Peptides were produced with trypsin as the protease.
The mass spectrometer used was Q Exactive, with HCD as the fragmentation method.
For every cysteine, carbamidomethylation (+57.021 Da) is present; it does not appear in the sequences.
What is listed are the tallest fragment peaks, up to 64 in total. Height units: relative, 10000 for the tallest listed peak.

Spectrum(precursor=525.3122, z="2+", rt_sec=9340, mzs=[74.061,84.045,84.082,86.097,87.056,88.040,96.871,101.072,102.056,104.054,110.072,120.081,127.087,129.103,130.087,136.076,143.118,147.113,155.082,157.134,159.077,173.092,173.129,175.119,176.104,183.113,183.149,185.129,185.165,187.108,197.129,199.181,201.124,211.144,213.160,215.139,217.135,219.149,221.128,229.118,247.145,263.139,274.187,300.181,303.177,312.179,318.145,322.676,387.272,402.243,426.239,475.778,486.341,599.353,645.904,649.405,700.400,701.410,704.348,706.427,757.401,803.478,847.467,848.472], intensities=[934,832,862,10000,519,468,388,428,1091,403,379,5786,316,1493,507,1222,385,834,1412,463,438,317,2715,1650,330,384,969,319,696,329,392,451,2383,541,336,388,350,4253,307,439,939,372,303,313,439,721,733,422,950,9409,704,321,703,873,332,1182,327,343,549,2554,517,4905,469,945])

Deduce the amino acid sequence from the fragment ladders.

Precursor neutral mass is 1048.610 Da (m/z 525.3122, charge state 2+).

y-ion series, C-terminus onward, starting at 19.018 (water plus a proton):
y1 175.119: +156.101 = R
y2 274.187: +99.068 = V
y3 387.272: +113.085 = L/I
y4 486.341: +99.069 = V
y5 649.405: +163.064 = Y
y6 706.427: +57.022 = G
y7 803.478: +97.051 = P
Between the last y ion and the whole peptide (MH+): 246.14 = a mass that would fit F + V

So far the sequence reads [gap 246.14]PGYVLVR, with masses in place of the unread parts. Leu and Ile weigh the same, so both are written L.

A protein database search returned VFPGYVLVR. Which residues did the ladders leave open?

246.14 = VF (calculated 246.137)
Total: 1048.607 Da calculated, 1048.610 Da from the precursor.

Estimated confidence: 99%
Matched peaks: 86.097 [imm L/I], 120.081 [imm F], 127.087 [int PG-CO], 136.076 [imm Y], 155.082 [int PG], 175.119 [y1], 185.165 [int VL-CO], 213.160 [int VL], 219.149 [a2], 247.145 [b2], 263.139 [int YV], 274.187 [y2], 318.145 [int PGY], 387.272 [y3], 402.243 [y7(2+)], 475.778 [y8(2+)], 486.341 [y4], 649.405 [y5], 706.427 [y6], 803.478 [y7]